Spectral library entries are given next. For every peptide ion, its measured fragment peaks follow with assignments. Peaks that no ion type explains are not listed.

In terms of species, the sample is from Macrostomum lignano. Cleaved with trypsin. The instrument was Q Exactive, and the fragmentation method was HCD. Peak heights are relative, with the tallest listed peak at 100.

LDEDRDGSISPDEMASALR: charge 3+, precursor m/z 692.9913
102.056 28 E immonium
175.119 84 y1
201.124 100 a2
229.118 31 b2
342.129 44 internal PDE
446.271 39 y4
495.241 46 y9(2+)
517.308 78 y5
648.351 52 y6
777.393 54 y7
870.357 19 b8-18
888.369 45 b8
892.420 50 y8
973.459 28 a9
989.472 82 y9
1001.456 30 b9
1076.509 21 y10
1088.486 42 b10
Confidence: secure, 99%

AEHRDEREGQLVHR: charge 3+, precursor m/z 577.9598
102.055 6 E immonium
110.072 43 H immonium
112.087 9 R-17 immonium
157.108 7 y1-18
158.093 8 y1-17
173.092 8 a2
175.119 82 y1
295.151 6 y2-17
312.180 6 y2
409.194 8 internal HRD
411.246 7 y3
494.247 4 b4
497.781 13 y8(2+)
511.267 58 y12(3+)
524.329 6 y4
553.298 9 y9-18(2+)
553.795 10 y9-18(2+) 13C
562.303 100 y9(2+)
571.957 10 precursor-18(3+)
572.285 33 precursor-17(3+)
596.261 5 b10-17(2+)
609.274 59 b5
619.815 8 y10(2+)
661.316 6 b11(2+)
689.354 6 y11-17(2+)
709.409 7 y6
710.850 10 b12(2+)
757.884 8 y12-17(2+)
779.382 19 b13(2+)
838.452 5 y7
Confidence: secure, 99%

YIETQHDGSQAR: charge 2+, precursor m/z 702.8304
101.072 20 Q immonium
110.072 16 H immonium
136.076 57 Y immonium
158.093 4 y1-17
175.119 19 y1
198.087 4 internal SQ-18
216.098 6 internal SQ
230.114 6 internal TQ
243.133 6 internal IE
246.157 4 y2
249.160 100 a2
253.093 3 internal HD
277.155 38 b2
344.157 4 internal GSQA
374.214 4 y3
385.681 19 y7(2+)
406.198 12 b3
440.705 6 y8-18(2+)
441.198 8 y8-17(2+)
461.247 4 y4
489.234 5 b4-18
500.234 16 y9(2+)
507.246 4 b4
518.269 51 y5
555.751 20 y10-18(2+)
564.755 17 y10(2+)
621.297 14 y11(2+)
633.295 39 y6
770.354 49 y7
881.388 6 y8-17
887.387 3 b7
898.413 19 y8
999.461 24 y9
1110.493 7 y10-18
1111.482 5 y10-17
1128.504 33 y10
Confidence: secure, 99%

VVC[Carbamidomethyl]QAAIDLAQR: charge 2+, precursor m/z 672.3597
101.071 16 Q immonium
133.043 99 C(cam) immonium
171.149 100 a2
175.119 40 y1
199.144 35 b2
286.152 8 y2-17
303.178 8 y2
359.176 22 b3
360.134 45 internal C[Carbamidomethyl]QA
374.214 22 y3
431.169 17 internal C[Carbamidomethyl]QAA
459.202 7 internal VC[Carbamidomethyl]QA
487.299 75 y4
564.285 9 y10-18(2+)
602.327 49 y5
715.411 36 y6
786.448 67 y7
857.486 75 y8
968.514 12 y9-17
985.547 25 y9
1145.572 21 y10
Confidence: secure, 99%

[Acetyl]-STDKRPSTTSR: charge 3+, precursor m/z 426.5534
102.055 16 a1
112.087 11 R-17 immonium
130.050 14 b1
175.119 33 y1
213.087 8 b2-18
363.199 7 y3
383.538 9 y10(3+)
402.720 15 y7(2+)
458.255 9 y8-17(2+)
466.768 100 y8(2+)
524.281 41 y9(2+)
574.805 31 y10(2+)
648.333 31 y6
Confidence: secure, 99%

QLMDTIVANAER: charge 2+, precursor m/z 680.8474
101.072 23 a1
102.056 15 E immonium
104.053 49 M immonium
175.119 59 y1
185.165 17 internal IV-28
186.088 12 internal AN
213.160 14 internal IV
214.155 86 a2
217.082 19 internal DT
224.140 43 b2-18
242.150 35 b2
247.075 14 internal MD
356.164 21 b3-17
373.191 12 b3
470.208 17 b4-18
489.243 18 y4
560.280 66 y5
572.239 25 b5-17
659.348 100 y6
671.844 35 precursor-18(2+)
772.433 43 y7
873.480 57 y8
988.507 56 y9
1119.548 92 y10
Confidence: secure, 99%